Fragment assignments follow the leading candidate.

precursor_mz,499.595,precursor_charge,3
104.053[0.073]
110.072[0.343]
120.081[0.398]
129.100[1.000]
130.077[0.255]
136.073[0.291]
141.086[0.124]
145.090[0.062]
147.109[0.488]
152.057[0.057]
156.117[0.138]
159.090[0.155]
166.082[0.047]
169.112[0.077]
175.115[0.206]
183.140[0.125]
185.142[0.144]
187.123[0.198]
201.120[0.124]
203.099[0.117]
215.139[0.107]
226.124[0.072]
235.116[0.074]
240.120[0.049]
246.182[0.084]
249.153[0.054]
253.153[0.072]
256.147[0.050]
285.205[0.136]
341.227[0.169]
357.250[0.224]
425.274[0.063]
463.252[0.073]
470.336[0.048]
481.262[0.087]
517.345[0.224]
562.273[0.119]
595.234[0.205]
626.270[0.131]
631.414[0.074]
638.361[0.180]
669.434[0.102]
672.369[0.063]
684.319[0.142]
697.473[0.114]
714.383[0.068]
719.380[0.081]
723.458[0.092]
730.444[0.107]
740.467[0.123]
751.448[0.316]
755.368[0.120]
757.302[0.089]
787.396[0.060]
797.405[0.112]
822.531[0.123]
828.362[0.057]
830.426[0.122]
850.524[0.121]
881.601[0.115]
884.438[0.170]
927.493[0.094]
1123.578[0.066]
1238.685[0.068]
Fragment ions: 129.10 a2+ | 110.07 imm(H) | 357.25 y3+ | 626.27 b7+ | 740.47 y7+ | 562.27 b7-CH4SO+ | 669.43 y6+ | 757.30 b8+ | 104.05 imm(M) | 828.36 b9+ | 470.34 y4+
Candidates: {"GVHAM(ox)GGMAAQIPIK": "85%"}
PTMs: oxidation on M5
Molecular formula: C64H109N19O18S2
Calculated mass: 1495.7639 Da
Backbone bonds with an ion: 5 of 14
Residues the ladder does not order: G1-G7, A10-Q11, P13-K15

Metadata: Enzymatic digestion was performed using trypsin.